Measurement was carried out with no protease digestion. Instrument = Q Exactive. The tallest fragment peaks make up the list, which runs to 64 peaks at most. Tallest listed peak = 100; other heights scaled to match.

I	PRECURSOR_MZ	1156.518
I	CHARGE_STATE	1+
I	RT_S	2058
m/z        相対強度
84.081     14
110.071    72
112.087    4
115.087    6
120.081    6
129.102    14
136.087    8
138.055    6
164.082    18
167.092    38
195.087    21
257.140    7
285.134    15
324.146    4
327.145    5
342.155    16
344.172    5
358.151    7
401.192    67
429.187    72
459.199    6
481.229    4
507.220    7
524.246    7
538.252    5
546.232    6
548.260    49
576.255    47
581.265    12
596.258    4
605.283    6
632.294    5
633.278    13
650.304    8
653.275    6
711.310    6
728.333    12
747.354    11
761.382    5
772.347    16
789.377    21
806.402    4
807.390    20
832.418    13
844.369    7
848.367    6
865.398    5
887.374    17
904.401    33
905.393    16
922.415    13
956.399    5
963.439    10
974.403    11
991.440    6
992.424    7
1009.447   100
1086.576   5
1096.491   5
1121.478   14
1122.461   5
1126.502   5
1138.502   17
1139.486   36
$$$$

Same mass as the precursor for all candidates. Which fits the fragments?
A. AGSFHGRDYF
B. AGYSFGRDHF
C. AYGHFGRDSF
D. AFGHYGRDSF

C, AYGHFGRDSF. Looking at matched b and y ions, we get 1 for A, 2 for B, 11 for C and 7 for D.

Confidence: almost certain, 99%
Ion assignments:
immonium H 110.07
b4 429.19
a4 401.19
a5 548.26
b5 576.26
internal GH-28 167.09
prec-17 1139.49
b8 904.40
b7 789.38
internal GH 195.09
b8-17 887.37
prec-18 1138.50
b7-17 772.35
y8-17 905.39
internal GHF 342.16
internal HF 285.13
y8 922.42
b6 633.28
y6 728.33
y5 581.27
b9-17 974.40
a9 963.44
internal YGH 358.15
internal HF-28 257.14
y4 524.25
b9 991.44
y6-17 711.31
immonium F 120.08
y7-17 848.37
a6 605.28
a7 761.38
y7 865.40
immonium R-17 112.09